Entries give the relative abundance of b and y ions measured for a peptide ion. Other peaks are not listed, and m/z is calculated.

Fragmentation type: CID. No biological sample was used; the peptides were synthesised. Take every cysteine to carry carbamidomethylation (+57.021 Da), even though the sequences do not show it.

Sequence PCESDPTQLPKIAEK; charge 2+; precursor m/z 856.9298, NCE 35
258.091  3 b2
276.155  1 y2
347.193  4 y3
387.133  7 b3
460.277  3 y4
474.165  5 b4
514.311  1 y9++
562.837  2 y10++
589.192  59 b5
620.351  1 y11++
627.295  1 b11++
663.867  1 y12++
683.837  2 b12++
685.424  28 y6
686.245  4 b6
719.356  2 b13++
728.388  3 y13++
783.877  7 b14++
787.293  2 b7
798.508  11 y7
808.403  6 y14++
915.351  8 b8
926.567  2 y8
1027.615  2 y9
1028.435  17 b9
1124.667  100 y10
1125.488  19 b10
1239.694  6 y11
1253.583  2 b11
1326.726  8 y12
1366.667  7 b12
1437.704  5 b13
1455.769  5 y13
1566.747  2 b14
1615.800  1 y14

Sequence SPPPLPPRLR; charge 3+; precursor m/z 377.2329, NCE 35
175.119  1 y1
185.092  17 b2
222.656  1 y3++
271.182  1 y4++
282.145  3 b3
288.203  5 y2
319.708  2 y5++
421.748  4 b8++
424.777  14 y7++
444.304  1 y3
473.303  100 y8++
478.290  1 b9++
492.282  1 b5
521.830  11 y9++
541.357  1 y4
589.334  1 b6
638.410  1 y5
751.494  1 y6
842.488  1 b8

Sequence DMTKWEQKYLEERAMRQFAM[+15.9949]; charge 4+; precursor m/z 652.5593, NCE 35
237.090  2 y2
247.075  7 b2
342.837  1 y8+++
348.122  4 b3
384.159  1 y3
385.851  1 y9+++
396.173  2 b6++
400.183  1 y6++
404.190  1 b9+++
435.702  1 y7++
460.203  2 b7++
466.560  2 y11+++
476.217  3 b4
512.217  3 y4
513.752  9 y8++
520.915  13 y12+++
524.250  5 b8++
563.613  10 y13+++
578.273  67 y9++
579.947  27 b13+++
603.626  8 b14+++
605.782  6 b9++
606.299  23 y14+++
642.795  30 y10++
647.306  1 b15+++
649.313  1 y15+++
662.297  7 b5
662.324  7 b10++
668.318  3 y5
699.337  42 y11++
699.340  42 b16+++
711.340  34 y16+++
726.845  12 b11++
754.038  39 y17+++
780.869  100 y12++
787.721  81 y18+++
791.049  18 b18+++
791.339  18 b6
791.366  18 b12++
799.359  5 y6
814.728  11 b19+++
831.401  6 y19+++
844.916  9 y13++
869.417  2 b13++
870.396  4 y7
904.935  13 b14++
908.945  8 y14++
919.398  6 b7
970.456  1 b15++
973.467  5 y15++
1026.497  7 y8
1047.493  4 b8
1048.506  5 b16++
1066.506  10 y16++
1130.554  1 y17++
1155.540  2 y9
1210.556  1 b9
1221.588  1 b19++

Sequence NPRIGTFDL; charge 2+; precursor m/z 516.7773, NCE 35
212.103  4 b2
241.148  1 b4++
247.129  24 y2
320.182  1 b6++
368.204  21 b3
394.197  30 y3
411.229  1 y7++
451.230  100 b8++
459.756  43 y8++
481.288  27 b4
495.245  11 y4
538.310  19 b5
552.266  10 y5
639.357  22 b6
665.350  20 y6
786.426  39 b7
821.452  6 y7
901.453  20 b8
918.504  2 y8

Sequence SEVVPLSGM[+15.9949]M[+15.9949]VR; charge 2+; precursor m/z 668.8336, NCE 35
217.082  8 b2
274.187  1 y2
316.150  24 b3
413.202  1 y7++
415.219  26 b4
421.223  1 y3
461.728  26 y8++
511.262  9 y9++
512.271  1 b5
560.796  2 y10++
568.258  1 y4
625.280  9 y5
625.318  9 y11++
625.356  9 b6
712.312  8 y6
712.388  8 b7
769.409  1 b8
825.396  1 y7
916.444  1 b9
922.448  100 y8
1021.517  4 y9
1063.480  1 b10
1120.585  1 y10
1162.548  2 b11

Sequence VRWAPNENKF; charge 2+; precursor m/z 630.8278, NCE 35
256.177  9 b2
294.181  7 y2
326.158  1 y5++
408.224  11 y3
410.203  1 y7++
427.219  2 b7++
442.256  9 b3
484.241  2 b8++
503.243  1 y8++
513.293  100 b4
537.267  3 y4
548.288  20 b9++
581.294  3 y9++
610.346  5 b5
651.310  1 y5
724.389  18 b6
748.362  25 y6
819.400  3 y7
853.432  54 b7
967.474  47 b8
1005.479  8 y8
1095.569  5 b9

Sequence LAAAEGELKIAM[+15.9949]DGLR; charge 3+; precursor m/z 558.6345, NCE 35
173.116  1 y3++
175.119  1 y1
185.128  5 b2
256.166  2 b3
288.203  1 y2
304.147  1 y5++
327.203  1 b4
339.666  1 y6++
345.224  1 y3
396.208  1 y7++
442.248  1 b9++
456.245  2 b5
460.251  2 y4
460.255  2 y8++
498.790  1 b10++
513.267  1 b6
516.797  3 y9++
534.308  1 b11++
581.318  1 y10++
607.287  1 y5
609.829  19 y11++
642.309  1 b7
665.340  2 b13++
674.350  18 y12++
678.324  1 y6
693.850  1 b14++
709.869  18 y13++
745.388  100 y14++
750.392  1 b15++
755.393  1 b8
780.906  16 y15++
791.408  1 y7
883.488  1 b9
919.503  1 y8
996.572  1 b10
1032.587  1 y9
1067.609  1 b11

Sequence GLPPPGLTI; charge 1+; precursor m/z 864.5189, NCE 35
268.166  1 b3
365.218  1 b4
403.255  1 y4
462.271  1 b5
500.308  1 y5
519.293  1 b6
597.361  2 y6
632.377  4 b7
694.413  100 y7
733.424  3 b8
807.497  1 y8

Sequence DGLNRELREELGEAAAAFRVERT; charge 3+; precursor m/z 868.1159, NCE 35
276.167  17 y2
286.140  3 b3
343.167  1 b6++
399.709  2 b7++
400.183  2 b4
404.227  1 y6++
405.209  3 y3
439.746  2 y7++
475.264  3 y8++
477.759  11 b8++
504.278  13 y4
542.281  19 b9++
546.301  41 y10++
556.284  37 b5
606.802  25 b10++
610.823  2 y11++
639.333  12 y12++
660.379  6 y5
663.344  10 b11++
685.326  44 b6
691.855  12 b12++
695.875  47 y13++
756.376  77 b13++
760.397  97 y14++
791.895  21 b14++
798.410  19 b7
807.447  12 y6
878.484  22 y7
898.450  22 b17++
949.521  9 y8
954.512  41 b8
959.511  37 y17++
971.984  17 b18++
1020.559  18 y9
1024.032  40 y18++
1050.035  13 b19++
1083.554  19 b9
1091.596  30 y10
1099.569  24 b20++
1164.091  100 b21++
1212.597  8 b10
1215.646  1 y21++
1220.638  4 y11
1242.141  20 b22++
1277.660  4 y12
1325.681  1 b11
1382.702  2 b12
1390.744  6 y13
1511.745  7 b13
1519.786  2 y14
1582.782  1 b14
1648.829  1 y15
1724.856  1 b16
1942.962  1 b18

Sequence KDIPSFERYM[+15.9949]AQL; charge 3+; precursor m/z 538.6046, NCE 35
179.110  1 b3++
227.637  1 b4++
244.129  1 b2
260.160  2 y2
271.153  1 b5++
331.198  5 y3
344.687  1 b6++
357.213  2 b3
399.202  1 y6++
409.208  2 b7++
454.266  1 b4
478.233  1 y4
487.259  9 b8++
541.298  1 b5
568.790  4 b9++
629.300  2 y10++
641.296  2 y5
642.308  43 b10++
677.827  31 b11++
688.366  1 b6
741.856  100 b12++
797.397  1 y6
817.409  1 b7
926.440  1 y7
1073.508  1 y8
1136.573  1 b9
1160.541  1 y9
1354.646  1 b11

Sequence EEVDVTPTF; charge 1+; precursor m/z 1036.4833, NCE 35
358.161  5 b3
364.187  23 y3
465.234  56 y4
473.188  5 b4
564.303  2 y5
572.256  9 b5
673.304  100 b6
679.330  5 y6
770.357  5 b7
778.398  6 y7
871.404  18 b8
907.441  1 y8